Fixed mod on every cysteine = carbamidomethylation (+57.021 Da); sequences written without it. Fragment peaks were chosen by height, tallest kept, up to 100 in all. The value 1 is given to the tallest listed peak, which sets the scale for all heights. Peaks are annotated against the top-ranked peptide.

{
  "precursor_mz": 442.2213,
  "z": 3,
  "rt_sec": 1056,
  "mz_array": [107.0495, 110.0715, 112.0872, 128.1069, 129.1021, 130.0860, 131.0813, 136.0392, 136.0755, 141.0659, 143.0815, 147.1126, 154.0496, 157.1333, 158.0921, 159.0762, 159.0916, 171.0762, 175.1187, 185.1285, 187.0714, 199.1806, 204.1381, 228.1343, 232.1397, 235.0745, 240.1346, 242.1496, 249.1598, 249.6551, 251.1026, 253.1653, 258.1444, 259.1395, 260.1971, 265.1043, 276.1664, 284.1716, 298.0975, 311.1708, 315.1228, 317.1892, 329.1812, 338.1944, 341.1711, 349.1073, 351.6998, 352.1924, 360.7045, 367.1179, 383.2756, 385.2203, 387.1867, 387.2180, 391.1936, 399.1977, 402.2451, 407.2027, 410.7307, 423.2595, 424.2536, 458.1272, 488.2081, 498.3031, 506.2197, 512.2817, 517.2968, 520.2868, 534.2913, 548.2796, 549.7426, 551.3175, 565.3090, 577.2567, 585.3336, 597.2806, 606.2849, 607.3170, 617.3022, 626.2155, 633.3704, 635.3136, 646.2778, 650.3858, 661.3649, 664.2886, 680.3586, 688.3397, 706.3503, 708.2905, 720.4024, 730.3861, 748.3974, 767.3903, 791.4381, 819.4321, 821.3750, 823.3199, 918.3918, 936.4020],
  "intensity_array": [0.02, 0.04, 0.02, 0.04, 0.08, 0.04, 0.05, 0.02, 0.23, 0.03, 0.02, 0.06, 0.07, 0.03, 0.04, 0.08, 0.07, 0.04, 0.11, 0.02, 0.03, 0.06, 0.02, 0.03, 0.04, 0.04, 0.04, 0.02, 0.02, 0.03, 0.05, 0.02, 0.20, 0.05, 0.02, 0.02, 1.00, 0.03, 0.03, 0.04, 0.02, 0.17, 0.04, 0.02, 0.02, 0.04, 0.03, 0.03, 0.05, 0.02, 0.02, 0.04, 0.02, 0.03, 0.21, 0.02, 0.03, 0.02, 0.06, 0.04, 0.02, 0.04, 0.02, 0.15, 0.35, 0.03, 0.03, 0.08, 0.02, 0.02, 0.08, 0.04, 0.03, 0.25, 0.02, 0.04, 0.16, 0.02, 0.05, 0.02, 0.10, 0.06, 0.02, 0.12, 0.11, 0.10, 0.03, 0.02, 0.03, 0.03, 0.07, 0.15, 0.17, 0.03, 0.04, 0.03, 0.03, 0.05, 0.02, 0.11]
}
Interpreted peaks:
- y1, 175.1187
- y2, 276.1664
- y3, 391.1936
- y4, 506.2197
- y5, 577.2567
- y6, 664.2886
- y9 2+, 549.7426
- y10 2+, 606.2849
- b3, 383.2756
- b4, 498.3031
- b4 2+, 249.6551
- b5, 661.3649
- b6, 748.3974
- b7, 819.4321
- y1-NH3, 158.0921
- y2-NH3, 259.1395
- y4-H2O, 488.2081
- y6-H2O, 646.2778
- y10-H2O 2+, 597.2806
- b6-H2O, 730.3861
- a2, 199.1806
- a5, 633.3704
- a6, 720.4024
- a7, 791.4381
- internal-SA-CO, 131.0813
- internal-SA-H2O, 141.0659
- internal-SA, 159.0762
- internal-AD, 187.0714
- internal-YS, 251.1026
- internal-LRD, 385.2203
- internal-LRDY, 548.2796
- imm(R-NH3), 112.0872
- imm(Y), 136.0755
Candidates: {"LLRDYSADDTR": 0.99}
Modified residues: none
Calculated monoisotopic mass: 1323.6419 Da
Intensity explained: 59%
Bond coverage: 10 of 10
From protein: Dystrophin (DMD, P11532)
Organism: Homo sapiens
Measured neutral mass: 1323.642 Da

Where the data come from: Organism: Homo sapiens. The protease here was trypsin. The instrument was Q Exactive, and the fragmentation method was HCD.